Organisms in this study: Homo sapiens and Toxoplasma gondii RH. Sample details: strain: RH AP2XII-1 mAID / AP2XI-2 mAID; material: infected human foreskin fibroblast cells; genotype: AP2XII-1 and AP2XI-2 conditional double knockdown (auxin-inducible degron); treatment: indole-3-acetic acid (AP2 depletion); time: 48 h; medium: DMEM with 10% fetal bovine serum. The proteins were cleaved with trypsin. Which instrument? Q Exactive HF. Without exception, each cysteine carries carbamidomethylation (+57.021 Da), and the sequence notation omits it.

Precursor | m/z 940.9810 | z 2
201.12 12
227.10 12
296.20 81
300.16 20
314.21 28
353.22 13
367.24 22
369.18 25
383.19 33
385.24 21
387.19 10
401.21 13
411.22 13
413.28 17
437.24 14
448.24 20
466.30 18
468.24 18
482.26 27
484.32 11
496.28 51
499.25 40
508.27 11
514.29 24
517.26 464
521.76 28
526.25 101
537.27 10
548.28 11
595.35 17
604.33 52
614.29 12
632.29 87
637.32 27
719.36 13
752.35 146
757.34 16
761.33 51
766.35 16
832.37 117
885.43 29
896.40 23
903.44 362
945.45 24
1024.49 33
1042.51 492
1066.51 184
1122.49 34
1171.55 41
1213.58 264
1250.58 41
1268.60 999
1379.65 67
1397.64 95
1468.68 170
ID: VTIVAEPEPLAEDPGSEK (0.99)
Molecular formula: C82H133N19O31
Theoretical neutral mass: 1879.9415 Da
Error: +3.2 ppm
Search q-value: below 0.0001
Stretches of unproven order: V1-T2, P14-K18
Peak annotations: b2 201.12 | EP internal 227.10 | b3-H2O 296.20 | VAE internal 300.16 | b3 314.21 | EPLA internal 411.22 | PEPL internal 437.24 | b5-H2O 466.30 | b5 484.32 | y5-H2O 499.25 | y5 517.26 | y10^2+ 521.76 | PLAED internal 526.25 | b6-H2O 595.35 | y6 632.29 | PEPLAE internal 637.32 | y7 761.33 | y8 832.37 | y9 945.45 | y10-H2O 1024.49 | y10 1042.51 | y11 1171.55 | y12-H2O 1250.58 | y12 1268.60 | y13-H2O 1379.65 | y13 1397.64 | y14 1468.68